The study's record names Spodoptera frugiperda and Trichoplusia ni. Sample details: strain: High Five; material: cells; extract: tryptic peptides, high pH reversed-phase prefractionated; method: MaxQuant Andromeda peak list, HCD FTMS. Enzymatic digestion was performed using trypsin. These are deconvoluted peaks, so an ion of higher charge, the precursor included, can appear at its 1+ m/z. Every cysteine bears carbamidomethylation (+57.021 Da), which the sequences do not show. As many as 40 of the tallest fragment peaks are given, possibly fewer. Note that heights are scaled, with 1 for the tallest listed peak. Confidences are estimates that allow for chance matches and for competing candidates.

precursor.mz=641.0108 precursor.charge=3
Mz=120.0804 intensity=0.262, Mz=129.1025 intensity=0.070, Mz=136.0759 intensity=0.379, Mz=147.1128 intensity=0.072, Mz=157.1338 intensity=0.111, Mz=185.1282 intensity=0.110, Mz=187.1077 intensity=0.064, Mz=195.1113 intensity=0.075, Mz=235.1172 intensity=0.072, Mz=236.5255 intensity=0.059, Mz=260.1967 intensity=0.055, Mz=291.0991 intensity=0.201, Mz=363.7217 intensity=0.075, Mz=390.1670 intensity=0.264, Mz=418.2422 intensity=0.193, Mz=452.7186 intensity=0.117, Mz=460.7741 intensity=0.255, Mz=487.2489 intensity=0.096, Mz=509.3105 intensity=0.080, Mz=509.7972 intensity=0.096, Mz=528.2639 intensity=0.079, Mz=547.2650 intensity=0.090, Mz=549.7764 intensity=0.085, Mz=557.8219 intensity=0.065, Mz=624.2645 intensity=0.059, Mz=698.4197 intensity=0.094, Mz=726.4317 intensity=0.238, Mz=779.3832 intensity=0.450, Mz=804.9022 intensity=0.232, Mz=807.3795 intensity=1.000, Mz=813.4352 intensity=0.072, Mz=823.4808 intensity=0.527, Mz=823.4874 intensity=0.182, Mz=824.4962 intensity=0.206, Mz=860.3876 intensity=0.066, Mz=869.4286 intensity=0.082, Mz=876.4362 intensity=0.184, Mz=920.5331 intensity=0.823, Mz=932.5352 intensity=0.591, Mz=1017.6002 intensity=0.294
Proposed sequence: AFGRDPYPPPPPPPFLR
Confidence: good
Precursor mass error: +3.1 ppm
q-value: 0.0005
Precursor neutral mass: 1920.011 Da
Order not shown by the fragments: A1-D5, P6-Y7, P12-R17
Peak annotations: 726.4317 is y6, 363.7217 is y6(2+), 823.4808 is y7, 920.5331 is y8, 460.7741 is y8(2+), 1017.6002 is y9, 557.8219 is y10(2+), 547.2650 is b5, 807.3795 is b7, 452.7186 is b8(2+), 549.7764 is b10(2+), 418.2422 is y3-NH3, 779.3832 is a7, 195.1113 is int(PP), 120.0804 is imm(F), 136.0759 is imm(Y)